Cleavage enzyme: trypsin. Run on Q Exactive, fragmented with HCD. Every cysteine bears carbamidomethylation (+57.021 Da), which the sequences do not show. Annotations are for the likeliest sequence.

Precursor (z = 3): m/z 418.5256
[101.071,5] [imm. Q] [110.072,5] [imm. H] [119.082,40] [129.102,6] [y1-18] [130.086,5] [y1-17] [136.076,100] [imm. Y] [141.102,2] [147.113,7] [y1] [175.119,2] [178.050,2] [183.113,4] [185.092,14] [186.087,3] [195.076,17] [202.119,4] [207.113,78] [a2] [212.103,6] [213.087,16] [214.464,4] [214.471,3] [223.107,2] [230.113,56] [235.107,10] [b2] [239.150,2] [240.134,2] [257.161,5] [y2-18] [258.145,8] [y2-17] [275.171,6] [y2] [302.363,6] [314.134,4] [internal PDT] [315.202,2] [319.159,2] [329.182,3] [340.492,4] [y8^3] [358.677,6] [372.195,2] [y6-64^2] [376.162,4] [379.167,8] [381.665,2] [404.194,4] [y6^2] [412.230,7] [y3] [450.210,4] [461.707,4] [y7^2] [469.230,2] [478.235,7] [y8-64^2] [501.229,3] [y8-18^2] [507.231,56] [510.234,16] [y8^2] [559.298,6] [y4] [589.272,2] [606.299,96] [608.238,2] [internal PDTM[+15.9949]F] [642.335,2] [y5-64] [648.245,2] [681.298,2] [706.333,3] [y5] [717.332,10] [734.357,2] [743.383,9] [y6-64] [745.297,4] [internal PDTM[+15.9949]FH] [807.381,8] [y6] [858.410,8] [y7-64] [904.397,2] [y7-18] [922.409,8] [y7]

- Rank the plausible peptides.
  1. AYPDTM[+15.9949]FHQK | secure